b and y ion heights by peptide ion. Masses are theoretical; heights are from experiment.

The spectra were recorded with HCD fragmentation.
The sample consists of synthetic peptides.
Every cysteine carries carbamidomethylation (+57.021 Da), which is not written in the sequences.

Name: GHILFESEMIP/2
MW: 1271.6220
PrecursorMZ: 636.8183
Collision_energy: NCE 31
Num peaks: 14
116.071 100 y1
195.088 7 b2
229.155 8 y2
308.172 15 b3
392.703 1 b7++
421.256 12 b4
457.224 3 b8++
522.745 1 b9++
568.324 11 b5
697.367 20 b6
784.399 10 b7
913.441 69 b8
1044.482 73 b9
1157.566 20 b10

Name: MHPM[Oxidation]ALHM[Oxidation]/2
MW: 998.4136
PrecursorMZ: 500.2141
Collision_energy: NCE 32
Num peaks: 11
166.053 35 y1
269.107 100 b2
303.112 22 y2
366.159 6 b3
366.164 6 y6++
416.196 4 y3
434.694 6 y7++
487.233 6 y4
634.269 3 y5
697.316 5 b6
731.321 38 y6

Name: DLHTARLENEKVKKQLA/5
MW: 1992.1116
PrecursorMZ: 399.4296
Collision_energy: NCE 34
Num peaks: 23
203.139 100 y2
229.118 44 b2
230.150 10 y4++
294.197 13 y5++
315.203 9 y8+++
331.198 12 y3
343.732 92 y6++
347.685 67 b6++
353.217 28 y9+++
366.177 82 b3
407.779 65 y7++
459.293 71 y4
468.749 59 b8++
472.300 77 y8++
485.960 22 y12+++
509.639 86 y13+++
512.283 25 b13+++
525.770 34 b9++
529.322 19 y9++
543.321 77 y14+++
554.981 14 b14+++
587.388 74 y5
597.667 16 b15+++

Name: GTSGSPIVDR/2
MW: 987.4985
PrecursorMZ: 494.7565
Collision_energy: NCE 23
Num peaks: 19
159.076 22 b2
175.119 3 y1
246.108 1 b3
290.146 5 y2
300.179 26 y5++
303.130 3 b4
343.695 6 y6++
389.214 7 y3
390.162 21 b5
415.722 16 y8++
466.246 4 y9++
487.215 1 b6
502.298 4 y4
599.351 100 y5
686.383 15 y6
699.367 1 b8
743.405 24 y7
814.394 1 b9
830.437 43 y8

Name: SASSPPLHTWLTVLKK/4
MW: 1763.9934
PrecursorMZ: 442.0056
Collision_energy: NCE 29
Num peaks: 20
130.102 3 y3+++
147.113 26 y1
159.076 45 b2
246.108 4 b3
275.208 13 y2
294.708 5 y5++
388.292 18 y3
478.294 60 y12+++
487.360 13 y4
494.813 3 y8++
563.343 13 y9++
588.408 24 y5
619.885 3 y10++
668.411 50 y11++
701.492 12 y6
716.937 100 y12++
760.453 4 y13++
887.571 5 y7
988.619 6 y8
1125.678 3 y9

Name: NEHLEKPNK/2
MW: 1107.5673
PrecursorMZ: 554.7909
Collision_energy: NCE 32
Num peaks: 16
147.113 20 y1
244.093 9 b2
261.156 10 y2
358.208 43 y3
381.152 40 b3
433.248 100 y7++
486.303 20 y4
494.236 19 b4
497.769 14 y8++
615.346 28 y5
623.278 18 b5
728.430 37 y6
751.373 9 b6
848.426 2 b7
865.489 24 y7
962.469 3 b8

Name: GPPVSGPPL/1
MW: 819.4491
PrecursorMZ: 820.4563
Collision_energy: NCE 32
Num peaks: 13
155.081 21 b2
229.155 18 y2
252.134 19 b3
326.207 100 y3
351.203 8 b4
383.229 9 y4
438.235 14 b5
470.261 7 y5
495.256 10 b6
592.309 6 b7
666.382 8 y7
689.362 2 b8
763.435 7 y8

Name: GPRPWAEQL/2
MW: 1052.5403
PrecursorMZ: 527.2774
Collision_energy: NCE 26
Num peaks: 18
132.102 14 y1
155.081 1 b2
260.160 20 y2
297.661 1 b5++
311.183 20 b3
333.180 11 b6++
389.203 4 y3
397.701 51 b7++
408.235 2 b4
460.240 1 y4
461.730 52 b8++
498.767 2 y8++
594.315 29 b5
665.352 73 b6
743.372 6 y6
794.394 100 b7
899.473 1 y7
922.453 32 b8

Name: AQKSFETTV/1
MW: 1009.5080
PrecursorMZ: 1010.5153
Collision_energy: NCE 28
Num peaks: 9
200.103 38 b2
328.198 35 b3
415.230 62 b4
562.298 47 b5
683.325 24 y6
691.341 100 b6
792.389 90 b7
811.420 97 y7
893.436 66 b8

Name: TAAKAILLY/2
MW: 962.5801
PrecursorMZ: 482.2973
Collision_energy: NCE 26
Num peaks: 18
173.092 14 b2
182.081 100 y1
244.129 1 b3
278.676 1 b6++
295.165 28 y2
335.218 11 b7++
372.224 2 b4
391.760 5 b8++
408.249 1 y3
431.773 1 y8++
443.261 4 b5
521.333 1 y4
556.345 15 b6
669.429 64 b7
720.465 2 y6
782.513 36 b8
791.503 10 y7
862.540 1 y8